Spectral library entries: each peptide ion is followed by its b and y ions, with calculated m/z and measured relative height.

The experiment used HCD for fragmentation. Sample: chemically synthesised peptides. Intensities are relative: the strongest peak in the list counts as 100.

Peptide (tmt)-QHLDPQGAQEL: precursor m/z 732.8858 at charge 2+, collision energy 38
132.102	10	y1
261.145	1	y2
358.229	26	b1
389.203	1	y3
410.729	7	b5²⁺
474.759	18	b6²⁺
495.288	37	b2
503.269	34	b7²⁺
538.788	9	b8²⁺
602.817	2	b9²⁺
608.372	20	b3
723.399	100	b4
742.373	2	y7
820.451	2	b5
948.510	4	b6
1005.531	4	b7
1076.569	4	b8

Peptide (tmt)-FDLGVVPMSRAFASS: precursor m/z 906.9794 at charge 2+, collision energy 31
193.082	2	y2
377.239	23	b1
492.266	100	b2
605.350	24	b3
638.326	2	y6
662.371	19	b4
666.371	19	b10²⁺
701.889	6	b11²⁺
725.358	4	y7
761.440	47	b5
775.424	13	b12²⁺
810.942	20	b13²⁺
854.458	24	b14²⁺
856.398	1	y8
860.508	69	b6
953.451	46	y9
1052.519	19	y10
1088.601	3	b8
1151.588	5	y11
1208.609	17	y12
1321.693	24	y13
1436.720	7	y14

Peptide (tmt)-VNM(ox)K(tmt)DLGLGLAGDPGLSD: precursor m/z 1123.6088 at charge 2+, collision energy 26
329.239	1	b1
488.235	28	y5
603.262	2	y6
660.284	1	y7
701.910	2	b9²⁺
731.321	2	y8
758.452	4	b10²⁺
793.971	7	b11²⁺
822.481	2	b12²⁺
879.995	100	b13²⁺
901.426	2	y10
957.032	3	b15²⁺
1013.574	12	b16²⁺
1057.090	7	b17²⁺
1062.602	5	b5
1071.532	1	y12
1175.686	1	b6
1184.616	3	y13
1345.791	2	b8
1758.982	3	b13

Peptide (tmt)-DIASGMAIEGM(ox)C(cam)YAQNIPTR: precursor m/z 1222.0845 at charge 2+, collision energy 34
175.119	15	y1
345.197	100	b1
373.219	67	y3
458.281	56	b2
486.303	11	y4
529.318	57	b3
600.346	14	y5
616.350	41	b4
673.372	33	b5
728.405	10	y6
799.442	14	y7
804.412	47	b6
875.449	71	b7
962.505	16	y8
988.534	49	b8
1117.576	39	b9
1122.536	16	y9
1174.598	9	b10
1326.593	6	y11
1455.635	8	y12
1639.757	7	y14

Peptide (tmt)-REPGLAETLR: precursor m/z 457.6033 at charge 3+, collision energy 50
175.119	100	y1
193.639	49	b1²⁺
258.161	9	b2²⁺
288.203	12	y2
306.687	6	b3²⁺
335.198	25	b4²⁺
386.271	11	b1
389.251	19	y3
391.740	17	b5²⁺
427.258	9	b6²⁺
491.780	4	b7²⁺
515.314	4	b2
518.293	10	y4
589.330	17	y5
612.367	3	b3
669.388	12	b4
702.414	3	y6
759.436	7	y7
782.472	8	b5
853.509	3	b6
856.489	6	y8